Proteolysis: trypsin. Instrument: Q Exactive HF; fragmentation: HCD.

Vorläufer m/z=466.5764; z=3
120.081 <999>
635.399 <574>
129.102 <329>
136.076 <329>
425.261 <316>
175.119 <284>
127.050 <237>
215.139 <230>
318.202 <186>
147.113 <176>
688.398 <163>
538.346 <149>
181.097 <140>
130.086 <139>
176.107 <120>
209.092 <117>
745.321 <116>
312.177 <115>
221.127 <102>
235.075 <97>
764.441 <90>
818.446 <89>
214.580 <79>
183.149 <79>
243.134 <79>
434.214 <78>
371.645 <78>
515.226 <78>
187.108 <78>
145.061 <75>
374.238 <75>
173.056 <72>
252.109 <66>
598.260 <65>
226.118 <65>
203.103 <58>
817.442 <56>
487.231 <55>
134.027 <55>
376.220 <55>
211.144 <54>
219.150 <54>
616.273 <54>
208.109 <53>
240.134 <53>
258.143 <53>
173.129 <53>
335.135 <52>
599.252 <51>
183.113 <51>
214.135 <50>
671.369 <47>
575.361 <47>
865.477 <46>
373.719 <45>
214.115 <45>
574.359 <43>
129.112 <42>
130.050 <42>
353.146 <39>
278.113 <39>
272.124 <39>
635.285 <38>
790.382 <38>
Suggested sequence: QPSGYTEPILHR
Confidence: confident
Chemical formula: C62H96N18O19
Calculated monoisotopic mass: 1396.7099 Da
Error: -1.8 ppm
Neutral mass: 1396.707 Da
Order not shown by the fragments: Q1-P2, S3-T6
Ion assignments:
ion	m/z
y5	635.40
imm. Y	136.08
y3	425.26
y1	175.12
y5²⁺	318.20
y4	538.35
b2-NH3	209.09
b7-H2O	745.32
y2	312.18
y6	764.44
b5-H2O	515.23
b2	226.12
b6-H2O	616.27
b2-H2O	208.11
y6-H2O²⁺	373.72
imm. R	129.11
b4-NH3	353.15